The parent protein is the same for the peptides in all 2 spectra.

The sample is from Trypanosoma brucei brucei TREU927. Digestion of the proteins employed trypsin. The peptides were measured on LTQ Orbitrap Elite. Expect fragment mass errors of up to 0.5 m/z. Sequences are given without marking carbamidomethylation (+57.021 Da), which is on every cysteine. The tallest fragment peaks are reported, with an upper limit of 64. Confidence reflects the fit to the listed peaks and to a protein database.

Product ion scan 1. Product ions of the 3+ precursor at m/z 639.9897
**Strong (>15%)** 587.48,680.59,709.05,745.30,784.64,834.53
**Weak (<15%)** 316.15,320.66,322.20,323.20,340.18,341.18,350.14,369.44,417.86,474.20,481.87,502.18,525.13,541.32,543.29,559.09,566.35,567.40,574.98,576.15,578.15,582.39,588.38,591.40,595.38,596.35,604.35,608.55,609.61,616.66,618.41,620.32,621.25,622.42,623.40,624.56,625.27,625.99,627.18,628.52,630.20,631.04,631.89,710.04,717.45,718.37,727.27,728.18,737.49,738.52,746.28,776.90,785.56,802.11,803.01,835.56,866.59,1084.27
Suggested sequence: ADEWGWPNKPPPPTGLR
ID confidence: 0.99
Labelled peaks: 737.49 (y7) | 834.53 (y8) | 417.86 (y8^2+) | 481.87 (y9^2+) | 587.48 (y11^2+) | 680.59 (y12^2+) | 709.05 (y13^2+) | 802.11 (y14^2+) | 866.59 (y15^2+) | 316.15 (b3) | 502.18 (b4) | 745.30 (b6) | 591.40 (b10^2+) | 622.42 (y6-H2O) | 727.27 (b6-H2O) | 738.52 (y7 M+1) | 746.28 (b6 M+1) | 835.56 (y8 M+1)

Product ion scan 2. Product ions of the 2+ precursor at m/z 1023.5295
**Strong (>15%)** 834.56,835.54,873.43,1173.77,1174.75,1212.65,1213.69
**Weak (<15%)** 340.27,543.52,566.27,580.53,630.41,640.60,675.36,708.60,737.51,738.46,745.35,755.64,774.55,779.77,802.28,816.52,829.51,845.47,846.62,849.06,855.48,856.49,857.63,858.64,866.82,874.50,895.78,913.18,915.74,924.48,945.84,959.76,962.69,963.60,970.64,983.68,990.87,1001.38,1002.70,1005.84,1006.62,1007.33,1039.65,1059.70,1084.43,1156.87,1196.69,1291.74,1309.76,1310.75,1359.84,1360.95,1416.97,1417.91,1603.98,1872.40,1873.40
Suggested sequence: KADEWGWPNKPPPPTGLR
ID confidence: 0.99
Labelled peaks: 543.52 (y5) | 640.60 (y6) | 737.51 (y7) | 834.56 (y8) | 962.69 (y9) | 1173.77 (y11) | 1359.84 (y12) | 1416.97 (y13) | 866.82 (y15^2+) | 959.76 (y17^2+) | 630.41 (b5) | 873.43 (b7) | 970.64 (b8) | 1084.43 (b9) | 1212.65 (b10) | 1309.76 (b11) | 816.52 (y8-H2O) | 1059.70 (y10-NH3) | 855.48 (b7-H2O) | 1291.74 (b11-H2O) | 845.47 (a7) | 738.46 (y7 M+1) | 835.54 (y8 M+1) | 874.50 (b7 M+1) | 1174.75 (y11 M+1) | 1213.69 (b10 M+1) | 1310.75 (b11 M+1) | 1360.95 (y12 M+1) | 1417.91 (y13 M+1)

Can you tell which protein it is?
Large ribosomal subunit protein uL23m (Tb11.03.0260, Q387G3).

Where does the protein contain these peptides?
KADEWGWPNKPPPPTGLR (108-125), ADEWGWPNKPPPPTGLR (109-125).

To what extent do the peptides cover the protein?
Of 246 residues, they cover 18 (7%).